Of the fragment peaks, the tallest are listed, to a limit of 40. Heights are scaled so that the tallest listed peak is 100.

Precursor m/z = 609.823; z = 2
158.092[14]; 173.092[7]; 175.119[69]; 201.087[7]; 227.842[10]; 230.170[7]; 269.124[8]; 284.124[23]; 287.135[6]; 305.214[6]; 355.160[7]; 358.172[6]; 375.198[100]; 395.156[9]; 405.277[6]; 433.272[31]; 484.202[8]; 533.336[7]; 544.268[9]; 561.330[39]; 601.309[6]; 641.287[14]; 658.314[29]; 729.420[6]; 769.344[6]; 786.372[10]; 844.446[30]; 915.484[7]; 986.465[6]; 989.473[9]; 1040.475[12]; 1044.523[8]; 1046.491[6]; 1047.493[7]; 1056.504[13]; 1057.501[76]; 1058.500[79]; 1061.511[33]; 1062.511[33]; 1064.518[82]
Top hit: (+304.21)-QQPADAER
ID confidence: confident
Modifications: a TMTpro tag on the N-terminus | Formula: C44[13C]7H84N14[15N]2O18 | Share of listed intensity explained: 53% | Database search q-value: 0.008 | Observed mass: 1217.631 Da
Peaks accounted for: y1+ = 175.119, y3+ = 375.198, y6+ = 658.314, y7+ = 786.372, b1+ = 433.272, b2+ = 561.330, b4+ = 729.420, b5+ = 844.446, b6+ = 915.484, b7+ = 1044.523, y1-NH3+ = 158.092, y2-NH3+ = 287.135, y3-NH3+ = 358.172, y6-NH3+ = 641.287, y7-NH3+ = 769.344, a1+ = 405.277, a2+ = 533.336, parent-NH3++ = 601.309, AE-CO internal = 173.092, AE internal = 201.087, PAD internal = 284.124, PADA internal = 355.160, PADAE internal = 484.202, whole tag = 305.214

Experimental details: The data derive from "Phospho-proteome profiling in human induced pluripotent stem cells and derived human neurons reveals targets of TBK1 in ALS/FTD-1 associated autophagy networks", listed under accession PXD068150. The sample material stems from Homo sapiens. Cell pellets lysed in guanidine HCl, reduced, alkylated, LysC/trypsin digested, TMTpro 18-plex labelled and pooled; TiO2 phosphopeptide enrichment with flow-through kept; high-pH reversed-phase fractionation; Orbitrap LC-MS/MS with HCD MS2. Sample conditions: method: TMTpro 18-plex, Orbitrap HCD MS2. Enzymatic digestion was performed using trypsin. Dissociation method: HCD.